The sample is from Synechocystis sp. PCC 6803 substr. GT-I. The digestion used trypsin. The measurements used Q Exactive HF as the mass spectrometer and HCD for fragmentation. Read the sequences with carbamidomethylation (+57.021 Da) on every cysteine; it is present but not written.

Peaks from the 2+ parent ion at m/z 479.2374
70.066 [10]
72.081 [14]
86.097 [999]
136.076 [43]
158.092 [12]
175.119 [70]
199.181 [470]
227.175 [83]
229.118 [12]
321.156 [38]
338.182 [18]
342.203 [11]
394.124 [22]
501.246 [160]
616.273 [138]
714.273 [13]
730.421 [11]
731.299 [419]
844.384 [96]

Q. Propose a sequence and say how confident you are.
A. LLDDYYR - 0.99

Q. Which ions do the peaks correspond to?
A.
imm L/I 86.097
a_2 199.181
y_5 731.299
y_3 501.246
y_4 616.273
y_6 844.384
b_2 227.175
y_1 175.119
imm Y 136.076
y_2-NH3 321.156
internal DDY 394.124
y_2 338.182
y_5-NH3 714.273
y_1-NH3 158.092
internal LD 229.118
b_3 342.203